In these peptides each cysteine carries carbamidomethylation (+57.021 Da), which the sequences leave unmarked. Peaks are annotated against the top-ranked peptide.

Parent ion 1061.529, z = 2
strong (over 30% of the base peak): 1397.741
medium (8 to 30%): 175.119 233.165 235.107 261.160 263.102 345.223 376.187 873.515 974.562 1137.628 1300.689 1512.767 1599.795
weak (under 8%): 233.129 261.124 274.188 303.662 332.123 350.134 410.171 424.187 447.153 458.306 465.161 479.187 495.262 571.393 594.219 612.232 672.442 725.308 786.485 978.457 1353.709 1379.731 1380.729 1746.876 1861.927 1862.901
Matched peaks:
  175.119 y1
  233.129 internal PY-CO
  233.165 a2
  235.107 internal FS
  261.124 internal PY
  261.160 b2
  263.102 internal FD
  274.188 y2
  332.123 internal DFS-H2O
  345.223 y3
  350.134 internal DFS
  376.187 b3
  410.171 internal FDF
  424.187 internal PYY
  458.306 y4
  465.161 internal DFSD
  571.393 y5
  672.442 y6
  725.308 b6
  786.485 y7
  873.515 y8
  974.562 y9
  1137.628 y10
  1300.689 y11
  1379.731 y12-H2O
  1380.729 y12-NH3
  1397.741 y12
  1512.767 y13
  1599.795 y14
  1746.876 y15
Possible sequences:
1) IFDFSDPYYTSNTLLAVR: 99%
Modified residues: none
Elemental formula: C99H144N22O30
Calculated monoisotopic mass: 2121.0419 Da
Explained intensity: 91%
Cleavages seen: 16 of 17
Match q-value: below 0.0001
Source protein: ABC transporter substrate-binding protein/permease (IGS65_004085, A0AAX1K5A2)
Position in protein: 349-366
Taxon: Streptococcus mutans
Precursor neutral mass: 2121.043 Da
Residues the ladder does not order: I1-F2

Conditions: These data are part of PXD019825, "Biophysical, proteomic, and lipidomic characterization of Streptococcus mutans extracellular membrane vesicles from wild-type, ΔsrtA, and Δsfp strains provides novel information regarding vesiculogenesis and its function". The sample derives from Streptococcus mutans serotype C. Experimental condition: material: cytoplasmic membrane; medium: Terleckyj defined medium; genotype: wild type. Enzyme: trypsin. Mass spectrometer: Q Exactive HF.